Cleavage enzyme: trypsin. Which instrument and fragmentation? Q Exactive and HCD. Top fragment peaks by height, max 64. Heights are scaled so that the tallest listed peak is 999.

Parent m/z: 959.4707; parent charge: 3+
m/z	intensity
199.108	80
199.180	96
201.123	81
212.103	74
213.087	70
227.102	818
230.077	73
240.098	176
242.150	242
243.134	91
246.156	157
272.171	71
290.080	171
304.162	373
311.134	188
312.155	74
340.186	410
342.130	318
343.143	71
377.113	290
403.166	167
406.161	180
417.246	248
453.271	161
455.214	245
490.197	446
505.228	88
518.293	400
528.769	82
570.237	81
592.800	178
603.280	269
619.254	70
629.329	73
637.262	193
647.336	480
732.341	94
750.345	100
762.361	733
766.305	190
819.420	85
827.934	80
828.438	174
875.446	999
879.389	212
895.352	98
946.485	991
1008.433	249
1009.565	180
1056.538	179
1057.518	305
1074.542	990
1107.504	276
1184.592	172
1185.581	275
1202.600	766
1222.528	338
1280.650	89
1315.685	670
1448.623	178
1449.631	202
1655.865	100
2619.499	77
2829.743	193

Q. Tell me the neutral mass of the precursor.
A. 2875.390 Da, i.e. (m/z − 1.00728) × 3.

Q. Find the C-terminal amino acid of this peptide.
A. R, that is, arginine.

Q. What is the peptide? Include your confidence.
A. ISC[Carbamidomethyl]ELFEEVDPEILQQALDETIER - confident

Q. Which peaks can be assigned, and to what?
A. 304.16 y2 +ER | 417.25 y3 +I | 518.29 y4 +T | 647.34 y5 +E | 762.36 y6 +D | 875.45 y7 +L | 946.49 y8 +A | 1074.54 y9 +Q | 1202.60 y10 +Q | 1315.69 y11 +L | 827.93 y14^2 +PEI | 201.12 b2 +IS | 490.20 b4 +C[Carbamidomethyl]E | 603.28 b5 +L | 750.35 b6 +F | 879.39 b7 +E | 1008.43 b8 +E | 1107.50 b9 +V | 1222.53 b10 +D | 1448.62 b12 +PE | 629.33 y5-H2O | 1056.54 y9-H2O | 1057.52 y9-NH3 | 528.77 y9-H2O^2 | 1184.59 y10-H2O | 1185.58 y10-NH3 | 592.80 y10-H2O^2 | 819.42 y14-NH3^2 | 343.14 b3-H2O | 732.34 b6-H2O | 199.11 int(PE-CO) | 213.09 int(DP) | 227.10 int(PE) | 242.15 int(LQ) | 243.13 int(EL) | 290.08 int(C[Carbamidomethyl]E) | 312.16 int(VDP) | 340.19 int(PEI) | 342.13 int(DPE) | 377.11 int(SC[Carbamidomethyl]E) | 403.17 int(C[Carbamidomethyl]EL) | 406.16 int(FEE) | 453.27 int(PEIL) | 455.21 int(DPEI) | 505.23 int(FEEV) | 1449.63 b12 13C

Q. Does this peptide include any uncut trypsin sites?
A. None were missed.

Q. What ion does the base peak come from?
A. At m/z 875.446: y7, corresponding to the last 7 residues (LDETIER), charge 1+.

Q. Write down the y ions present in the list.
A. y2, y3, y4, y5, y6, y7, y8, y9, y10, y11 and y14.

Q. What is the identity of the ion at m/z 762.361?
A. Ion: y6. m/z: 762.361. Corresponds to the last 6 residues (DETIER), charge 1+.